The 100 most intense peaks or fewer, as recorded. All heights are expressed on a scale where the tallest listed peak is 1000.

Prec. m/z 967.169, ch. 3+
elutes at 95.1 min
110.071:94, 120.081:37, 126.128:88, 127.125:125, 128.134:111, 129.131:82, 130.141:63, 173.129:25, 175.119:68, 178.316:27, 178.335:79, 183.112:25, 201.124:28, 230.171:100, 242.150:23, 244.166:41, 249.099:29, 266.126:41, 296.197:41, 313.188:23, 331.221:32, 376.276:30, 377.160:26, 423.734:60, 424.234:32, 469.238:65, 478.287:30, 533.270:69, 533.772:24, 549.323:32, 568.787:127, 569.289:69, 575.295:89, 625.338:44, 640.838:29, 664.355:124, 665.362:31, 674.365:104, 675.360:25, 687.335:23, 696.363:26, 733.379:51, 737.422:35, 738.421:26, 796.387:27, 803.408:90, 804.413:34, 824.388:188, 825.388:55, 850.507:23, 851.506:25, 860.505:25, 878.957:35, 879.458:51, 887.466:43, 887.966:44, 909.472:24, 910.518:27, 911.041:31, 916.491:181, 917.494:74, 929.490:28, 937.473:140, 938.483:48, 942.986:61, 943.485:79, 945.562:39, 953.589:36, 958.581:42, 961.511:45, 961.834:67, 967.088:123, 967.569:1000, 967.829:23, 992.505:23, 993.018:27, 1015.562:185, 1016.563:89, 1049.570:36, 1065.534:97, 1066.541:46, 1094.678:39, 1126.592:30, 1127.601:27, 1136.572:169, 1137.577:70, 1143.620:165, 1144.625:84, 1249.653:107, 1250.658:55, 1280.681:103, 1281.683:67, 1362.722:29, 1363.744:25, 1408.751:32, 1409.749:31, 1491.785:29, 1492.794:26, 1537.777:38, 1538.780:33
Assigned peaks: 110.071 imm. H | 120.081 imm. F | 126.128 tag reporter | 127.125 tag reporter | 128.134 tag reporter | 129.131 tag reporter | 130.141 tag reporter | 175.119 y1 | 230.171 intact tag | 242.150 internal IQ | 266.126 internal QH | 313.188 internal IQA | 331.221 b1 | 478.287 b2 | 549.323 b3 | 575.295 y6 | 640.838 y12^2 | 664.355 b4 | 665.362 b4 isotope | 674.365 y7 | 696.363 y13-NH3^2 | 796.387 a5 | 803.408 y8 | 804.413 y8 isotope | 824.388 b5 | 825.388 b5 isotope | 878.957 b13^2 | 879.458 b13^2 isotope | 909.472 a6 | 916.491 y9 | 917.494 y9 isotope | 937.473 b6 | 938.483 b6 isotope | 942.986 b14^2 | 943.485 b14^2 isotope | 961.511 precursor-NH3^3 | 1015.562 y10 | 1016.563 y10 isotope | 1065.534 b7 | 1066.541 b7 isotope | 1126.592 y11-NH3 | 1127.601 y11-NH3 isotope | 1136.572 b8 | 1137.577 b8 isotope | 1143.620 y11 | 1144.625 y11 isotope | 1249.653 b9 | 1250.658 b9 isotope | 1280.681 y12 | 1281.683 y12 isotope | 1408.751 y13 | 1409.749 y13 isotope | 1491.785 b11 | 1492.794 b11 isotope | 1537.777 y14 | 1538.780 y14 isotope
Best match: [TMT6plex]-TFADC[Carbamidomethyl]IQALLEQHQVLEVGGNTAR, near certain, 99%
Bond coverage: 19 of 23
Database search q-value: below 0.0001
From protein: General transcription factor 3C polypeptide 1 (GTF3C1, Q12789)
Protein positions: 1779-1802
Order taken from the database: G19-A23

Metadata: Species: Homo sapiens. Digest: trypsin. Instrument and fragmentation method: Orbitrap Fusion Lumos, HCD.